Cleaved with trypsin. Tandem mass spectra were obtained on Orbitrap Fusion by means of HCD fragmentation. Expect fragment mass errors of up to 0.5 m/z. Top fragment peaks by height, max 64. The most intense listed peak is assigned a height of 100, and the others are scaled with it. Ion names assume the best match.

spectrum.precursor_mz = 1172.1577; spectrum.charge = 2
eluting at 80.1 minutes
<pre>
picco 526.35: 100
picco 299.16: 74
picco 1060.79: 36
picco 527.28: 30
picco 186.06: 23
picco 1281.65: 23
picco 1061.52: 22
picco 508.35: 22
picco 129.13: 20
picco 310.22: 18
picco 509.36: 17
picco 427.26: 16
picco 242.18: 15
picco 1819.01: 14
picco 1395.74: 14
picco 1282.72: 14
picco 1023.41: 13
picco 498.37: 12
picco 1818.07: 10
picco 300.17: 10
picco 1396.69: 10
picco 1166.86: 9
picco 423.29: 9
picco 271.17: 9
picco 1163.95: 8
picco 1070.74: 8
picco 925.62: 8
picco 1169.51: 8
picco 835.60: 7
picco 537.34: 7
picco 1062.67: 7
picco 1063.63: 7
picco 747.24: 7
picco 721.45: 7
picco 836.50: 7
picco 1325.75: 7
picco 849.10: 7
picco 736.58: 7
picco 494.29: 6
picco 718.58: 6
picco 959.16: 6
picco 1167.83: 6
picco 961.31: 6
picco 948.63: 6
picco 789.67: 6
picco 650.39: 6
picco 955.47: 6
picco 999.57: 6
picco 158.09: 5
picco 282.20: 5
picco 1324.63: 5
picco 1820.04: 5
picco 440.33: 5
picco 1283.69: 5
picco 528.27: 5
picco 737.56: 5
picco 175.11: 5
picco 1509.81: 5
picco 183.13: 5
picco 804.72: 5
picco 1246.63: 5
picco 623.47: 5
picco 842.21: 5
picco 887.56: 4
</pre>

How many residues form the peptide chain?
Number of residues: 21.

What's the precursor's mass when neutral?
2342.301 Da, from (m/z − 1.00728) × 2.

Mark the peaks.
129.13 y1-H2O, 158.09 a2, 186.06 b2, 271.17 a3, 282.20 b3-NH3, 299.16 b3, 310.22 y2, 423.29 y3, 427.26 b4, 494.29 y4, 498.37 a5, 508.35 b5-H2O, 526.35 b5, 527.28 b5 isotope, 623.47 b6, 718.58 b7-H2O, 721.45 y6, 736.58 b7, 804.72 y14++, 835.60 b8, 836.50 y7, 925.62 b17++, 948.63 b9, 959.16 y17++, 999.57 y8, 1023.41 y18++, 1062.67 b10, 1163.95 precursor-NH3++, 1281.65 y11, 1282.72 y11 isotope, 1395.74 y12, 1396.69 y12 isotope, 1818.07 y16, 1819.01 y16 isotope

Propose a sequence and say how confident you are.
NAIKVPIVINPNAYDNLAIYK
Match confidence: almost certain

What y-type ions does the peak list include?
y2, y3, y4, y6, y7, y8, y11, y12, y14, y16, y17 and y18.

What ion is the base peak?
m/z 526.35 represents b5, namely the first 5 residues (NAIKV), charge 1+.

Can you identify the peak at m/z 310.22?
At m/z 310.22: y2, corresponding to the last 2 residues (YK), charge 1+.

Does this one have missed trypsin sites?
Cleavage was missed after K4, for a total of 1.